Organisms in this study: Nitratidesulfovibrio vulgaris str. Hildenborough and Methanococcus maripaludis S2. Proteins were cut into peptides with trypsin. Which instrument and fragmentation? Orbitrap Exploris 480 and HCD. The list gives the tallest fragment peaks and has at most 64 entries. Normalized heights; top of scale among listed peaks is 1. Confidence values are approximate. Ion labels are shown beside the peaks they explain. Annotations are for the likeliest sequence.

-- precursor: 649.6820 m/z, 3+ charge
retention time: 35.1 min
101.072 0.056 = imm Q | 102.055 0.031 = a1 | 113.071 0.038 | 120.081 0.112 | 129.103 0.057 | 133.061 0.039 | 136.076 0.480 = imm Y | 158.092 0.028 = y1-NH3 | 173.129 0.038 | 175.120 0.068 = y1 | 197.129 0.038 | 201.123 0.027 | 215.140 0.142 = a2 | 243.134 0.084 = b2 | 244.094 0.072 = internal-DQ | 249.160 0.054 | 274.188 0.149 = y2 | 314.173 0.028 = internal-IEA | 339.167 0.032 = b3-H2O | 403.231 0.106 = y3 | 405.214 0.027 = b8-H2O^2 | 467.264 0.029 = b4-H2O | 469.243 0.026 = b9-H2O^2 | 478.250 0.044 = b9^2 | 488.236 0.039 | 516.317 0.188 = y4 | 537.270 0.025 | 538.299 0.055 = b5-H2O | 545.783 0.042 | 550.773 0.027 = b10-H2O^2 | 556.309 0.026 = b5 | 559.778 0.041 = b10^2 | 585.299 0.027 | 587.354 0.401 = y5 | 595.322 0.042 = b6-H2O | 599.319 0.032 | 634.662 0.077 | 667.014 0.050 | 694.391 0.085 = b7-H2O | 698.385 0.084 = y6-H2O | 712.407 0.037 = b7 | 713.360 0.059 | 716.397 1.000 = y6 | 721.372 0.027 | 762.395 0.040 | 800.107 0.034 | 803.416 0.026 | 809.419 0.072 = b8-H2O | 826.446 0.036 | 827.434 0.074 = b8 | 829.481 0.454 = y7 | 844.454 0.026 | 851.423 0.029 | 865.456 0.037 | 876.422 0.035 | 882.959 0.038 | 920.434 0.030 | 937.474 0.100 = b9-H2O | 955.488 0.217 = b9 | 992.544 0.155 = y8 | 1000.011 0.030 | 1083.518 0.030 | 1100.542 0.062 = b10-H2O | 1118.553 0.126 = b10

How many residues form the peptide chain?
Length: 17 residues.

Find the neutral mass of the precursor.
Mass (neutral) 1946.024 Da, computed as (m/z − 1.00728) × 3.

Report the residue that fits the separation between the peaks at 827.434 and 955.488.
Gap of 128.054 observed, consistent with residue mass 128.059 for glutamine (Q).

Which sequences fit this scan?
ELNKAGVDQYIEALEVR (0.99)

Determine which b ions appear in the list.
b2, b5, b7, b8, b9 and b10.

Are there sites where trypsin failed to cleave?
Yes, 1: after K4.

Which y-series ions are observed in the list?
y1, y2, y3, y4, y5, y6, y7 and y8.

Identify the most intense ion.
The peak at m/z 716.397 belongs to y6, i.e. the last 6 residues (EALEVR), charge 1+.